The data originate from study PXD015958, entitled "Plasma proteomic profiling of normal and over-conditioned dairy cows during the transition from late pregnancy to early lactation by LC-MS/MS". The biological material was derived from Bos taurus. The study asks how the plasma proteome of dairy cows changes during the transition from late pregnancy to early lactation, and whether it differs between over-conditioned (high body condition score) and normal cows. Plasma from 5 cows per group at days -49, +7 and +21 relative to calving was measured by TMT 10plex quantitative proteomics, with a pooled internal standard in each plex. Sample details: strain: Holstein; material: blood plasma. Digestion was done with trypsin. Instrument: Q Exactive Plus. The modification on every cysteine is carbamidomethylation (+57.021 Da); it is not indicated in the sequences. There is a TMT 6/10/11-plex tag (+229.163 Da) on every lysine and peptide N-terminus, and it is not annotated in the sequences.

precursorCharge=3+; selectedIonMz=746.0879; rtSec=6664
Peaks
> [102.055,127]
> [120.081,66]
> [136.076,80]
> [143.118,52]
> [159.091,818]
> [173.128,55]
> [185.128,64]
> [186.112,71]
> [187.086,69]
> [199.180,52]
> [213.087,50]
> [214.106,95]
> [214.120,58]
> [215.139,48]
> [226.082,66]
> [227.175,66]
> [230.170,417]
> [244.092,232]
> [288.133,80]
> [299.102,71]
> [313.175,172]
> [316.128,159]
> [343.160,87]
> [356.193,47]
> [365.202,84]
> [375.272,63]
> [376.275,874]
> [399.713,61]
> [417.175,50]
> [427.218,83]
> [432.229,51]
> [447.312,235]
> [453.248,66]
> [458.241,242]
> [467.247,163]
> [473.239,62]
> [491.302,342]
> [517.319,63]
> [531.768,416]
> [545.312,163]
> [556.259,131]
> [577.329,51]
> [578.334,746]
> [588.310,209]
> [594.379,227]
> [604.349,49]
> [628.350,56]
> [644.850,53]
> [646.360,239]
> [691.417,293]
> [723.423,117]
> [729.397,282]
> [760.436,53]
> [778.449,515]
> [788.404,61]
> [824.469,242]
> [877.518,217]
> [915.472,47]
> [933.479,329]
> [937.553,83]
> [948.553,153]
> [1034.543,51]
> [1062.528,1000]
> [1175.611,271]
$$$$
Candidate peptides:
#1 DSITTWEILAVSLSDK, probability 0.99
Modified residues: only the fixed ones | Elemental formula: C95[13C]8H168N20[15N]2O32 | Calculated monoisotopic mass: 2235.2404 Da | Error: +0.7 ppm | Cleavages seen: 13 of 15 | Protein match: Complement C3 (C3, Q2UVX4) | Location: 796-811 | Species: Bos taurus | Neutral mass: 2235.242 Da
Fragment assignments: 376.28 y1, 491.30 y2, 578.33 y3, 691.42 y4, 778.45 y5, 877.52 y6, 948.55 y7, 432.23 b2, 545.31 b3, 646.36 b4, 933.48 b6, 1062.53 b7, 1175.61 b8, 760.44 y5-18, 628.35 b4-18, 729.40 b5-18, 915.47 b6-18, 517.32 a3, 185.13 LA internal, 199.18 IL-28 internal, 215.14 IT internal, 227.18 IL internal, 288.13 TW internal, 316.13 WE internal, 417.18 TWE internal, 102.06 imm E, 159.09 imm W, 230.17 cleaved tag